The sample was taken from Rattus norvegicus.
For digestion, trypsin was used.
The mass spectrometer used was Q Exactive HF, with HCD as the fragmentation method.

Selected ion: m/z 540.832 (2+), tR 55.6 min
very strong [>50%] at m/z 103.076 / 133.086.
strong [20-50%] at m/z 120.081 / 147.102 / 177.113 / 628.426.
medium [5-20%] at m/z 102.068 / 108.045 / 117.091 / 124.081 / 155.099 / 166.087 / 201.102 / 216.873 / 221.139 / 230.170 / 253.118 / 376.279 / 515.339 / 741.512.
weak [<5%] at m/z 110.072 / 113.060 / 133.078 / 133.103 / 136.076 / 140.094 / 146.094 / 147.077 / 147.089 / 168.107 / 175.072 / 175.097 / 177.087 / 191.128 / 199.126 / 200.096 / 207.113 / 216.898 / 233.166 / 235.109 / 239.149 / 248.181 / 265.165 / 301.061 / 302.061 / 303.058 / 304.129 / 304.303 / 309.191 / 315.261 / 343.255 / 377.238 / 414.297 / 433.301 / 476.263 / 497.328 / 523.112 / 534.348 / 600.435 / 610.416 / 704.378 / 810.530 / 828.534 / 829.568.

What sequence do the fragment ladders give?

The precursor, m/z 540.832 with charge state 2+, has neutral mass 1079.649 Da.

Reading the b ions from the N-terminus, with a proton (1.007) as the start:
b1 343.255: +342.248 = L/I with the terminal +229.16
b2 414.297: +71.042 = A
b3 515.339: +101.042 = T
b4 628.426: +113.087 = L/I
b5 741.512: +113.086 = L/I
b6 828.534: +87.022 = S
Remainder from the last b ion to MH+ minus water: 234.11 = possibly A + Y, or F + S, or H + P (order not shown)

Sequence with mass gaps: [+229.1629]-LATLLS[gap 234.11]. Mass does not tell L from I, so L stands for either.

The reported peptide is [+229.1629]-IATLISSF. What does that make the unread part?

SF accounts for the 234.11 gap (calc. 234.100).
The whole peptide comes to 1079.643 Da, against 1079.649 measured.

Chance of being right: 99%
Assigned peaks: y1 (166.087), y2 (253.118), b1 (343.255), b2 (414.297), b3 (515.339), b4 (628.426), b5 (741.512), b6 (828.534), y2-H2O (235.109), b3-H2O (497.328), b4-H2O (610.416), b6-H2O (810.530), a1 (315.261), imm. F (120.081), cleaved tag (230.170)